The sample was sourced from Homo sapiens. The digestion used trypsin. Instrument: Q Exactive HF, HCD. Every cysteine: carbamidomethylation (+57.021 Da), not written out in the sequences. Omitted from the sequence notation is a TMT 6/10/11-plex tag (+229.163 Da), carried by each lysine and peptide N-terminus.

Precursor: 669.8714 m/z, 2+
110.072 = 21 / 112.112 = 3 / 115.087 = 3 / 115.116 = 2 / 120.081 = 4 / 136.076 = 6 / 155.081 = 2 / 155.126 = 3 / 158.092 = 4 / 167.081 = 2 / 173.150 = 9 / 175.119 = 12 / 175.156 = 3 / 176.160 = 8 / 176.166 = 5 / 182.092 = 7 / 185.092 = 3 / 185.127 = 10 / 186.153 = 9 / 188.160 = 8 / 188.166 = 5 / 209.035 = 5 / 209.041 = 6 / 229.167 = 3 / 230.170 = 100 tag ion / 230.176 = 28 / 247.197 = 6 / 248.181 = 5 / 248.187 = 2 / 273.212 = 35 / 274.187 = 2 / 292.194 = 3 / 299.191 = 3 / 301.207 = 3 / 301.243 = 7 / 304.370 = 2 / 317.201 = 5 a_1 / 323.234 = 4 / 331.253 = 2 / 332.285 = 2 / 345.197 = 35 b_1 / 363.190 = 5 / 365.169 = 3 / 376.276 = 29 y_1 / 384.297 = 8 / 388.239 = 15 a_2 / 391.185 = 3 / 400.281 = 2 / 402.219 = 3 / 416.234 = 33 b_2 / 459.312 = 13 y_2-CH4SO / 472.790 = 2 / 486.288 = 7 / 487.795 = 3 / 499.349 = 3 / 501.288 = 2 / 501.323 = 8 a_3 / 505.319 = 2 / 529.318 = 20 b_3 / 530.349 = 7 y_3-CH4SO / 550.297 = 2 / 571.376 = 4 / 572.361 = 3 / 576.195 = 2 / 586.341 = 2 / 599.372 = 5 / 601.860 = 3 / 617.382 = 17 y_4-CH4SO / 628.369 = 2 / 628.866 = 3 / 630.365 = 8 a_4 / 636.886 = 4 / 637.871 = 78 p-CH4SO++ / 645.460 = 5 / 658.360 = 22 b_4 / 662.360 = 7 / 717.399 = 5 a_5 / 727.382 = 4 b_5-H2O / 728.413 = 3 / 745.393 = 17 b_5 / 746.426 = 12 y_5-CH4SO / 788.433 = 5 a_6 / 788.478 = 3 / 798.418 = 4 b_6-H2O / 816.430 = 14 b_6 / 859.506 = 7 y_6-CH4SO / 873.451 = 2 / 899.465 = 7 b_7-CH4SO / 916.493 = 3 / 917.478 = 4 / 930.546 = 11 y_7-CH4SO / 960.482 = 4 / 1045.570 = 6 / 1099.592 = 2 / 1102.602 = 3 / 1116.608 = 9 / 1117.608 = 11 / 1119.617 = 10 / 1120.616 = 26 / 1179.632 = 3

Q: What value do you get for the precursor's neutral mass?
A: Evaluating 2 × (m/z − 1.00728) gives 1337.728 Da.

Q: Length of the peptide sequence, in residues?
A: Its length is 8 residues.

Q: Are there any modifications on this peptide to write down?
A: Yes, it carries oxidation on M7.

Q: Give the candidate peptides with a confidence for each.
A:
- DALESAM[Oxidation]K | 99%